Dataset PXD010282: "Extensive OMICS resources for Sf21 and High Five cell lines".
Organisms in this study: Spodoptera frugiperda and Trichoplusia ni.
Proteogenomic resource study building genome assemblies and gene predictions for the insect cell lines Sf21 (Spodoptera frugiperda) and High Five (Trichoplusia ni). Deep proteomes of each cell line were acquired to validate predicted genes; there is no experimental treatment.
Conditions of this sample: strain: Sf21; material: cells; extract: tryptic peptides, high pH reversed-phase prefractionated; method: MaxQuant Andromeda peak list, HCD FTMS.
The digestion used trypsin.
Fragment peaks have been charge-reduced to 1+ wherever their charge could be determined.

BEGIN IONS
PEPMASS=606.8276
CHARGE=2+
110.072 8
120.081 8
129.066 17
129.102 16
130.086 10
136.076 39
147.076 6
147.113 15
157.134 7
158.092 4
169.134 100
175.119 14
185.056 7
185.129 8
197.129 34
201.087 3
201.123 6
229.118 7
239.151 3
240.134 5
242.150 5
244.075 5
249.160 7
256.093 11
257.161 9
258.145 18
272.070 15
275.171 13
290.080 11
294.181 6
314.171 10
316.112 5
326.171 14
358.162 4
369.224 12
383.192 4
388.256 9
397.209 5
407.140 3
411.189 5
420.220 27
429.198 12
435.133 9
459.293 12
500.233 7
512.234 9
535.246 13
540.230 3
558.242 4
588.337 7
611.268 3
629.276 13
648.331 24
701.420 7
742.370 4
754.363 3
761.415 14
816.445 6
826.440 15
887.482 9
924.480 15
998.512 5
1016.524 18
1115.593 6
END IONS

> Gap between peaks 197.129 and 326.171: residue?
Subtraction gives 129.042, which matches the residue mass of glutamate (E) (129.043).

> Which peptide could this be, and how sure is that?
PVEADIEAIQK
Match confidence: 99%
Also possible: -

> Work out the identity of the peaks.
ion	m/z
y1-H2O	129.10
y1-NH3	130.09
y1	147.11
int. AI-CO	157.13
a2	169.13
int. AI	185.13
b2	197.13
int. EA	201.09
int. VE-CO	201.12
int. VE	229.12
int. IQ	242.15
y2-H2O	257.16
y2-NH3	258.15
y2	275.17
int. IEA	314.17
int. EAD	316.11
b3	326.17
int. DIE	358.16
y3	388.26
b4	397.21
int. EADI	429.20
y4	459.29
b5	512.23
y5	588.34
y6	701.42
b7	754.36
y7	816.45
y8	887.48
y9-H2O	998.51
y9	1016.52
y10	1115.59

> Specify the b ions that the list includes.
b2, b3, b4, b5 and b7.

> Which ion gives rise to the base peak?
m/z 169.134 is due to a2, that is, the first 2 residues (PV), charge 1+, minus CO.

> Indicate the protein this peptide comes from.
ATP-dependent RNA helicase (SFRICE_009939, A0A2H1VT91, Spodoptera frugiperda), residues 123 to 133 (not unique: other genes encoding it, 1).

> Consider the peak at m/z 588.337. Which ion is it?
It is y5 at m/z 588.337: the last 5 residues (EAIQK), charge 1+.